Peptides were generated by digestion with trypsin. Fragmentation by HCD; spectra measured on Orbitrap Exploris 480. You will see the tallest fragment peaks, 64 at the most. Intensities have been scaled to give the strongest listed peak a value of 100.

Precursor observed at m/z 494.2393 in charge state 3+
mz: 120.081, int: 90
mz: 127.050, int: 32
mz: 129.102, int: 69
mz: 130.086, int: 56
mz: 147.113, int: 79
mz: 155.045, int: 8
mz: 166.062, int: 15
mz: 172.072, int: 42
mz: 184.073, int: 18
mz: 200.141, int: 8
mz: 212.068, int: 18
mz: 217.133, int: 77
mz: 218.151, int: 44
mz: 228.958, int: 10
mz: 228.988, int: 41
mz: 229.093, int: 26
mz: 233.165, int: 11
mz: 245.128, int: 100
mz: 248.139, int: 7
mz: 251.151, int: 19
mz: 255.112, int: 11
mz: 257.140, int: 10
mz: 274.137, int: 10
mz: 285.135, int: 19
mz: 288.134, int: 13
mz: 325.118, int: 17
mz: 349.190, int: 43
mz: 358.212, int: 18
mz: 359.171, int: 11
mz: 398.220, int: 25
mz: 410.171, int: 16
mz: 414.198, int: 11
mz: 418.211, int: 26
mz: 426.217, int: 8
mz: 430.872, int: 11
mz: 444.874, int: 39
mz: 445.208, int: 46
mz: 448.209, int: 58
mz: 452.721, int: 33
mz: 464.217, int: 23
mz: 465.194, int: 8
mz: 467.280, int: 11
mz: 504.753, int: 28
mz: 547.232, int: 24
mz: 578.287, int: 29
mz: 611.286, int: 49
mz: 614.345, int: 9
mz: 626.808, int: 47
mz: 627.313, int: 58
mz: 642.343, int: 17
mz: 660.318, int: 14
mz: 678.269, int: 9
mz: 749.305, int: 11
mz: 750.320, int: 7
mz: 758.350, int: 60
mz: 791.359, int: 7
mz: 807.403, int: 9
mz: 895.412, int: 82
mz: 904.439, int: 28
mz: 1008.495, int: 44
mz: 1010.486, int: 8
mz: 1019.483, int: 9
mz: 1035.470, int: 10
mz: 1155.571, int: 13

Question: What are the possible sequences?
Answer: GGNPFIHFFDMAK
How sure: firm

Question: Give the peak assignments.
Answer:
- 120.081: immonium F
- 129.102: y1-18
- 130.086: y1-17
- 147.113: y1
- 172.072: int GN
- 200.141: y2-18
- 212.068: b3-17
- 217.133: int PF-28
- 218.151: y2
- 229.093: b3
- 245.128: int PF
- 251.151: int IH
- 257.140: int HF-28
- 285.135: int HF
- 349.190: y3
- 358.212: int PFI
- 359.171: int NPF
- 398.220: int FIH
- 410.171: int FFD
- 418.211: y10(3+)
- 448.209: y7(2+)
- 464.217: y4
- 504.753: y8(2+)
- 547.232: int HFFD
- 578.287: y9(2+)
- 611.286: y5
- 626.808: y10(2+)
- 627.313: y10(2+) isotope
- 642.343: int PFIHF
- 758.350: y6
- 895.412: y7
- 1008.495: y8
- 1155.571: y9